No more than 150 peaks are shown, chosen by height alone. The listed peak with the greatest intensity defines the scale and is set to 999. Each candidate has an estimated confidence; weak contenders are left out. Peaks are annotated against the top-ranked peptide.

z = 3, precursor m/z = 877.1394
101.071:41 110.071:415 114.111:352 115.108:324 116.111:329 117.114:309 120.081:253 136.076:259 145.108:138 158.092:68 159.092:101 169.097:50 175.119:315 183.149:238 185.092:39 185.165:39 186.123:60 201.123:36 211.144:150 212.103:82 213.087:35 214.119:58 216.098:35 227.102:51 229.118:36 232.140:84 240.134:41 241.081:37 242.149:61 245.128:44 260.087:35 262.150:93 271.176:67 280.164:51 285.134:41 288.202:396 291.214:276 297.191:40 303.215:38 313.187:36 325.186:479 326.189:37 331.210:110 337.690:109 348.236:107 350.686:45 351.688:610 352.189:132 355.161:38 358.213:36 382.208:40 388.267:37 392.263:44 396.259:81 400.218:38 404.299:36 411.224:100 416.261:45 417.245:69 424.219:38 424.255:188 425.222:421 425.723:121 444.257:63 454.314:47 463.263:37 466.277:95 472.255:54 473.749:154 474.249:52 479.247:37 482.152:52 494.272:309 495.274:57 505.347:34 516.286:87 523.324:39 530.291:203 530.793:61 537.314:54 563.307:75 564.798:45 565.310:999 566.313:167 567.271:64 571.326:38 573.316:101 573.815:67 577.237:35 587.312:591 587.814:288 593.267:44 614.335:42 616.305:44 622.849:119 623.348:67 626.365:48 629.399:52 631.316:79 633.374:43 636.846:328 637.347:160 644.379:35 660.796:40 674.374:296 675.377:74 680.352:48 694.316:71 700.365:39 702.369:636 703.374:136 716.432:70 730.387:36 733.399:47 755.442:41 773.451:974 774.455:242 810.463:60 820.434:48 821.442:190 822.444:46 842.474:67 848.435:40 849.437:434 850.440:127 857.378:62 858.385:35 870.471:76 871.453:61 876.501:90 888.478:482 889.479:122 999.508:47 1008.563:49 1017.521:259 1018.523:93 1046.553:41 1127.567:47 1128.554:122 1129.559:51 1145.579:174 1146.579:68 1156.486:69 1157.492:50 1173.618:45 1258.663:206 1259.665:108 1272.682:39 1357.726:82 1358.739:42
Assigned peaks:
175.119 → y1+ +R
288.202 → y2+ +I
417.245 → y3+ +E
629.399 → y5+ +LV
716.432 → y6+ +S
773.451 → y7+ +G
888.478 → y8+ +N[+0.9840]
1017.521 → y9+ +E
1145.579 → y10+ +Q
1258.663 → y11+ +I
1357.726 → y12+ +V
842.474 → y15++ +INV
232.140 → b1+ +[+144.1021]-S
331.210 → b2+ +V
494.272 → b3+ +Y
565.310 → b4+ +A
702.369 → b5+ +H
351.688 → b5++
849.437 → b6+ +F
425.222 → b6++
473.749 → b7++ +P
530.291 → b8++ +I
1173.618 → b9+ +N
587.312 → b9++
1272.682 → b10+ +V
636.846 → b10++
158.092 → y1-NH3+
271.176 → y2-NH3+
400.218 → y3-NH3+
755.442 → y7-H2O+
870.471 → y8-H2O+
999.508 → y9-H2O+
1127.567 → y10-H2O+
1128.554 → y10-NH3+
303.215 → a2+
466.277 → a3+
537.314 → a4+
674.374 → a5+
821.442 → a6+
183.149 → internal PI-CO
186.123 → internal NV-CO
201.123 → internal SL
211.144 → internal PI
214.119 → internal NV
229.118 → internal VE
242.149 → internal IQ
245.128 → internal FP
260.087 → internal N[+0.9840]GS
285.134 → internal HF
313.187 → internal NVV
325.186 → internal PIN
358.213 → internal FPI
424.255 → internal PINV
472.255 → internal FPIN
495.274 → internal HFPI
523.324 → internal PINVV
101.071 → imm(Q)
110.071 → imm(H)
120.081 → imm(F)
136.076 → imm(Y)
145.108 → tag ion
114.111 → reporter
115.108 → reporter
116.111 → reporter
117.114 → reporter
326.189 → internal PIN isotope
352.189 → b5++ isotope
425.723 → b6++ isotope
474.249 → b7++ isotope
530.793 → b8++ isotope
566.313 → b4+ isotope
587.814 → b9++ isotope
637.347 → b10++ isotope
675.377 → a5+ isotope
703.374 → b5+ isotope
774.455 → y7+ isotope
822.444 → a6+ isotope
850.440 → b6+ isotope
889.479 → y8+ isotope
1018.523 → y9+ isotope
1129.559 → y10-NH3+ isotope
1146.579 → y10+ isotope
1259.665 → y11+ isotope
1358.739 → y12+ isotope
Peptide call: [+144.1021]-SVYAHFPINVVIQEN[+0.9840]GSLVEIR (99%)
Elemental formula: C117[13C]3H189N30[15N]O35; Calculated mass: 2628.4033 Da; Mass error: -2.6 ppm; Matched intensity: 80%; Backbone bonds with an ion: 20 of 21; Precursor neutral mass: 2628.396 Da; Order taken from the database: L18-V19

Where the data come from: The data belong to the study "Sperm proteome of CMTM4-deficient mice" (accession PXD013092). The sample was prepared from Mus musculus. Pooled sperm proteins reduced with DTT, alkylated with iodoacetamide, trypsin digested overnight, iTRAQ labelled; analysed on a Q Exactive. Experimental condition: material: sperm; itraq mix: Cmtm4 knockout and wild type. Proteins were digested with trypsin. For these measurements the instrument was Q Exactive.